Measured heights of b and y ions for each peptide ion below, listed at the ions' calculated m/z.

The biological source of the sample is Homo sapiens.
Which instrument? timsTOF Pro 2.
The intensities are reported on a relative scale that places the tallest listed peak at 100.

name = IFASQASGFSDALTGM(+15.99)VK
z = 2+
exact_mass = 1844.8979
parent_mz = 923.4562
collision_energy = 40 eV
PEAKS
    261.160:36 <b(2)>
    332.197:53 <b(3)>
    393.217:8 <y(3)>
    450.238:51 <y(4)>
    547.287:20 <b(5)>
    551.286:55 <y(5)>
    618.325:91 <b(6)>
    664.370:100 <y(6)>
    705.357:72 <b(7)>
    735.407:26 <y(7)>
    762.378:35 <b(8)>
    850.434:42 <y(8)>
    909.446:9 <b(9)>
    937.466:76 <y(9)>
    996.479:14 <b(10)>
    1084.534:50 <y(10)>
    1111.505:32 <b(11)>
    1141.556:33 <y(11)>
    1182.543:10 <b(12)>
    1228.588:57 <y(12)>
    1299.625:66 <y(13)>
    1427.683:8 <y(14)>
    1453.696:19 <b(15)>
    1585.753:29 <y(16)>
    1699.800:8 <b(17)>

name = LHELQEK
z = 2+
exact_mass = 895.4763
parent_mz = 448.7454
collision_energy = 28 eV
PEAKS
    251.150:14 <b(2)>
    276.155:7 <y(2)>
    380.193:15 <b(3)>
    404.214:18 <y(3)>
    493.277:15 <b(4)>
    517.298:36 <y(4)>
    621.336:10 <b(5)>
    646.341:100 <y(5)>
    750.378:9 <b(6)>
    783.400:23 <y(6)>

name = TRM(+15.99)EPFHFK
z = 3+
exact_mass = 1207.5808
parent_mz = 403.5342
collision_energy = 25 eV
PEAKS
    258.156:17 <b(2)>
    267.621:82 <b(4)(2+)>
    294.181:48 <y(2)>
    338.184:60 <y(5)(2+)>
    405.191:53 <b(3)>
    431.240:76 <y(3)>
    476.223:19 <y(7)(2+)>
    531.745:42 <b(8)(2+)>
    534.234:21 <b(4)>
    554.274:55 <y(8)(2+)>
    578.309:52 <y(4)>
    631.287:9 <b(5)>
    675.361:100 <y(5)>
    778.355:63 <b(6)>

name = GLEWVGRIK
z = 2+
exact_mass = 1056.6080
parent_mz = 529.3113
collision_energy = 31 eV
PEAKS
    260.197:22 <y(2)>
    300.155:9 <b(3)>
    473.319:36 <y(4)>
    486.235:23 <b(4)>
    572.388:100 <y(5)>
    642.325:17 <b(6)>
    758.467:48 <y(6)>
    798.426:27 <b(7)>
    887.510:21 <y(7)>
    911.510:21 <b(8)>

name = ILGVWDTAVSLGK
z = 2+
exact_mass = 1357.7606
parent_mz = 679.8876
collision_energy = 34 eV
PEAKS
    284.197:26 <b(3)>
    383.265:18 <b(4)>
    404.250:42 <y(4)>
    503.319:31 <y(5)>
    569.345:35 <b(5)>
    574.356:10 <y(6)>
    675.404:26 <y(7)>
    684.372:11 <b(6)>
    790.430:57 <y(8)>
    976.510:100 <y(9)>
    1075.578:19 <y(10)>
    1132.600:54 <y(11)>
    1245.684:6 <y(12)>

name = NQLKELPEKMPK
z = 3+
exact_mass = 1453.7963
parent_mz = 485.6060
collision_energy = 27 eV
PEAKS
    243.109:24 <b(2)>
    244.166:30 <y(2)>
    356.193:62 <b(3)>
    365.202:53 <y(6)(2+)>
    375.206:38 <y(3)>
    421.744:20 <y(7)(2+)>
    484.288:18 <b(4)>
    486.265:43 <y(8)(2+)>
    503.301:60 <y(4)>
    550.313:35 <y(9)(2+)>
    606.326:30 <b(10)(2+)>
    606.855:30 <y(10)(2+)>
    613.330:31 <b(5)>
    632.344:90 <y(5)>
    654.853:47 <b(11)(2+)>
    670.884:42 <y(11)(2+)>
    726.414:44 <b(6)>
    729.396:100 <y(6)>
    842.480:27 <y(7)>
    971.523:19 <y(8)>
    1080.605:6 <b(9)>
    1099.618:32 <y(9)>
    1211.645:20 <b(10)>

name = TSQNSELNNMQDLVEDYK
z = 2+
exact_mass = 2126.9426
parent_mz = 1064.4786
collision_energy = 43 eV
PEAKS
    310.176:47 <y(2)>
    317.146:8 <b(3)>
    425.203:53 <y(3)>
    431.188:41 <b(4)>
    518.221:52 <b(5)>
    554.246:100 <y(4)>
    647.263:48 <b(6)>
    653.314:45 <y(5)>
    760.347:21 <b(7)>
    766.398:77 <y(6)>
    874.390:50 <b(8)>
    881.425:33 <y(7)>
    988.433:50 <b(9)>
    1009.484:23 <y(8)>
    1119.474:32 <b(10)>
    1140.524:56 <y(9)>
    1247.532:42 <b(11)>
    1254.567:17 <y(10)>
    1362.559:41 <b(12)>
    1368.610:35 <y(11)>
    1574.712:54 <b(14)>

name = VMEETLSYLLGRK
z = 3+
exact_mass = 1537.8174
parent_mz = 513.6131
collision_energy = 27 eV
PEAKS
    418.753:84 <y(7)(2+)>
    473.319:67 <y(4)>
    475.295:88 <y(8)(2+)>
    586.404:60 <y(5)>
    654.862:100 <y(11)(2+)>
    720.382:100 <y(12)(2+)>
    749.467:83 <y(6)>
    836.499:57 <y(7)>
    949.583:13 <y(8)>

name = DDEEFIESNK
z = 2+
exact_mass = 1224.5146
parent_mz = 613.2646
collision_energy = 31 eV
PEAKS
    261.156:21 <y(2)>
    348.188:53 <y(3)>
    360.104:81 <b(3)>
    477.230:73 <y(4)>
    489.146:25 <b(4)>
    590.314:100 <y(5)>
    636.215:21 <b(5)>
    737.383:53 <y(6)>
    749.299:16 <b(6)>
    866.425:77 <y(7)>
    878.341:19 <b(7)>
    995.468:19 <y(8)>

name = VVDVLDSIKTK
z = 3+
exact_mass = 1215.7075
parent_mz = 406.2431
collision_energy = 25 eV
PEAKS
    314.171:29 <b(3)>
    376.255:51 <y(3)>
    489.340:36 <y(4)>
    509.793:53 <y(9)(2+)>
    576.372:44 <y(5)>
    691.398:14 <y(6)>
    804.483:100 <y(7)>
    903.551:16 <y(8)>
    1018.578:20 <y(9)>

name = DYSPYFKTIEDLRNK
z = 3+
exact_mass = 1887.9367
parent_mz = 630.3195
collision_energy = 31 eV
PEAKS
    279.098:18 <b(2)>
    366.130:25 <b(3)>
    417.257:10 <y(3)>
    494.775:23 <y(8)(2+)>
    530.341:17 <y(4)>
    558.822:18 <y(9)(2+)>
    632.356:15 <y(10)(2+)>
    645.368:16 <y(5)>
    713.888:28 <y(11)(2+)>
    762.414:100 <y(12)(2+)>
    774.410:26 <y(6)>
    805.930:35 <y(13)(2+)>
    887.462:22 <y(14)(2+)>
    887.495:21 <y(7)>
    988.542:10 <y(8)>
    1002.457:11 <b(8)>
    1244.583:16 <b(10)>
    1263.706:12 <y(10)>